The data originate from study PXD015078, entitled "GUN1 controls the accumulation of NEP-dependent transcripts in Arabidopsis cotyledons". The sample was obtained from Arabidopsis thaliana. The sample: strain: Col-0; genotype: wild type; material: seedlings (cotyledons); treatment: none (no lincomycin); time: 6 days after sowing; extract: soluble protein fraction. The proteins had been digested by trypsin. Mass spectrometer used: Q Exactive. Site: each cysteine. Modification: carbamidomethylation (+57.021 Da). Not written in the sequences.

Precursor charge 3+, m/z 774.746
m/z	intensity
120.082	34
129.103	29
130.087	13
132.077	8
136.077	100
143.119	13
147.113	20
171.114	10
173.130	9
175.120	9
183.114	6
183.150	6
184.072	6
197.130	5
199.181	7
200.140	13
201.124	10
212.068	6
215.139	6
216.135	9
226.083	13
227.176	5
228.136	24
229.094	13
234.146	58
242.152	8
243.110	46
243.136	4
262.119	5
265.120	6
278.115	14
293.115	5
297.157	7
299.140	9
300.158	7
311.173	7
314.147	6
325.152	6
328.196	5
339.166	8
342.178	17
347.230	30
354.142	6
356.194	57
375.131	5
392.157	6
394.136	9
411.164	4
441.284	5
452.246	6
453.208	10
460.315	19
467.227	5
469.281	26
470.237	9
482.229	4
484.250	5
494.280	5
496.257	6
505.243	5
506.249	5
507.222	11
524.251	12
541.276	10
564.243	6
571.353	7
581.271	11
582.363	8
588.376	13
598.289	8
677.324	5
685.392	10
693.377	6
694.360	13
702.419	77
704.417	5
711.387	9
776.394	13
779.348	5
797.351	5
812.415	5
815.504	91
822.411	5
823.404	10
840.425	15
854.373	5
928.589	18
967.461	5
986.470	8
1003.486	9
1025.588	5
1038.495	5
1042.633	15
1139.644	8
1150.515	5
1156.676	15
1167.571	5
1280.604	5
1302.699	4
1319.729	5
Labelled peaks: 147.113 y1+ +K; 234.146 y2+ +S; 347.230 y3+ +I; 460.315 y4+ +L; 588.376 y5+ +Q; 702.419 y6+ +N; 815.504 y7+ +I; 928.589 y8+ +L; 1042.633 y9+ +N; 1156.676 y10+ +N; 1319.729 y11+ +Y; 228.136 b3+ +GGI; 342.178 b4+ +N; 470.237 b5+ +Q; 541.276 b6+ +A; 598.289 b7+ +G; 711.387 b8+ +I; 840.425 b9+ +E; 1003.486 b10+ +Y; 1280.604 b12+ +YN; 129.103 y1-H2O+; 130.087 y1-NH3+; 216.135 y2-H2O+; 571.353 y5-NH3+; 685.392 y6-NH3+; 1139.644 y10-NH3+; 1302.699 y11-NH3+; 325.152 b4-NH3+; 453.208 b5-NH3+; 524.251 b6-NH3+; 581.271 b7-NH3+; 693.377 b8-H2O+; 694.360 b8-NH3+; 822.411 b9-H2O+; 823.404 b9-NH3+; 986.470 b10-NH3+; 200.140 a3+; 143.119 GI-CO internal; 171.114 GI internal; 173.130 IS-CO internal; 183.114 IS-H2O internal; 199.181 LI-CO internal; 201.124 IS internal; 215.139 IE-CO internal; 227.176 LI internal; 229.094 NN internal; 242.152 QL internal; 243.110 NQ internal; 243.136 IE internal; 265.120 EY-CO internal; 278.115 YN internal; 293.115 EY internal; 300.158 GIE internal; 314.147 NQA internal; 356.194 INQ internal; 392.157 YNN internal; 469.281 LINQ internal; 505.243 YNNL internal; 136.077 imm. Y
ID: GGINQAGIEYYNNLINQLISK [99%]
Share of listed intensity explained: 78% | Backbone bonds with an ion: 18 of 20 | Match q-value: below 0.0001 | Neutral mass: 2321.216 Da | Order not shown by the fragments: G1-I3